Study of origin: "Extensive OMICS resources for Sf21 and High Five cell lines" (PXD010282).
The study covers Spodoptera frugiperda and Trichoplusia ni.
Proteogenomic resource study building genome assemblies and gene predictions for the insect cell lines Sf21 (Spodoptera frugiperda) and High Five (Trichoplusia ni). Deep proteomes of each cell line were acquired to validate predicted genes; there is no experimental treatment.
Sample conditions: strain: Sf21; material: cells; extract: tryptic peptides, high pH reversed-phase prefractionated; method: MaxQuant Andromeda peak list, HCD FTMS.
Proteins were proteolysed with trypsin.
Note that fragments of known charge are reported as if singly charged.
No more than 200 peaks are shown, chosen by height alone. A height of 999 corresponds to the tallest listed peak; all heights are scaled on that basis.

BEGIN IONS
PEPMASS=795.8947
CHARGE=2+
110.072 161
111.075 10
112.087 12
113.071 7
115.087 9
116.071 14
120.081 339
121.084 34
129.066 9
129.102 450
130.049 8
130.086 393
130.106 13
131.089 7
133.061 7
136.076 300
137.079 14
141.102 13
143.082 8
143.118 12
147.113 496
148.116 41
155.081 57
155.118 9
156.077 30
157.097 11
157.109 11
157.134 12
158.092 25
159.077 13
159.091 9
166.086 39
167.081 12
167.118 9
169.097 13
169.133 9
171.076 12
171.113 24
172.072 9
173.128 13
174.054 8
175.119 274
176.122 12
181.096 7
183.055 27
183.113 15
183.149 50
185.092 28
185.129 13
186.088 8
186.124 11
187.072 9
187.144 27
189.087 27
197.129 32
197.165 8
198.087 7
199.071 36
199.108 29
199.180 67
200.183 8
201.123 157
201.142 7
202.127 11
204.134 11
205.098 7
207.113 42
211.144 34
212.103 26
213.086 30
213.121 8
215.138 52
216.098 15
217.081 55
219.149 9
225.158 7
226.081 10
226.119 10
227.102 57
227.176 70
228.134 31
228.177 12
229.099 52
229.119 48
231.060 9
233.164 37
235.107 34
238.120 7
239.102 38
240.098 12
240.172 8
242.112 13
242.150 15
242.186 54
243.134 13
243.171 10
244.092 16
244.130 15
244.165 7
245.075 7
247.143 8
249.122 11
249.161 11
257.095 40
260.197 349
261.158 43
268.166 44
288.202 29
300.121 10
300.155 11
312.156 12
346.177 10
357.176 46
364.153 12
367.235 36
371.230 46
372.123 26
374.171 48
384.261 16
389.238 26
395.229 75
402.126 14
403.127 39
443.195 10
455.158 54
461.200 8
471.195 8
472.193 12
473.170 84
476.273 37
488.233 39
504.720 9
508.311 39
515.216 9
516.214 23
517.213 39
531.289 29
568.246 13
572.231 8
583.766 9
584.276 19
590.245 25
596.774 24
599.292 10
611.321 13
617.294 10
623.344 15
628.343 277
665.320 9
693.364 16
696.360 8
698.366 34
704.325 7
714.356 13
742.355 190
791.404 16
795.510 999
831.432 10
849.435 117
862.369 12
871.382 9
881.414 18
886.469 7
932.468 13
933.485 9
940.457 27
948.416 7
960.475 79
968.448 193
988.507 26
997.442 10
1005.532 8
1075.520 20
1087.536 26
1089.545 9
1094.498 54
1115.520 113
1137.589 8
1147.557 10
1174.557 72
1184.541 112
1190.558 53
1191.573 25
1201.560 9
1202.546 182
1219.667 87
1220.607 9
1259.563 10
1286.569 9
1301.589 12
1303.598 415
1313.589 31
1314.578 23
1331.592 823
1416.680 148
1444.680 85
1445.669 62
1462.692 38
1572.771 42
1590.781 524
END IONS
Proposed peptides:
  C[Pyro-carbamidomethyl]LDTLRPEFSELK (0.75)
Marked peaks: immonium R-NH3 (112.087) | immonium F (120.081) | immonium F 13C (121.084) | y1-H2O+ (129.102) | y1-NH3+ (130.086) | y1-H2O+ 13C (130.106) | y1-NH3+ 13C (131.089) | y1+ (147.113) | y1+ 13C (148.116) | int TL-CO (187.144) | int DT-CO (189.087) | int TL-H2O (197.129) | int DT-H2O (199.071) | int PE-CO (199.108) | int LD-CO (201.123) | int LD-CO 13C (202.127) | int FS-CO (207.113) | int TL (215.138) | int DT (217.081) | int PE (227.102) | a2+ (229.099) | int LD (229.119) | int FS (235.107) | y2-H2O+ (242.186) | int EL (243.134) | y2-NH3+ (243.171) | b2+ (257.095) | y2+ (260.197) | int EFS (364.153) | y3-H2O+ (371.230) | b3+ (372.123) | int PEF (374.171) | y3+ (389.238) | b4-H2O+ (455.158) | int PEFS (461.200) | b4+ (473.170) | y4+ (476.273) | b5-H2O+ (568.246) | int PEFSE (590.245) | y5+ (623.344) | a6+ (714.356) | b6+ (742.355) | y7-H2O+ (831.432) | y7+ (849.435) | a8+ (940.457) | b8+ (968.448) | y8-NH3+ (988.507) | y8+ (1005.532) | b9+ (1115.520) | a10+ (1174.557) | b10-H2O+ (1184.541) | b10+ (1202.546) | y10+ (1219.667) | a11+ (1303.598) | b11-H2O+ (1313.589) | b11+ (1331.592) | a12+ (1416.680) | b12+ (1444.680) | prec+ (1590.781)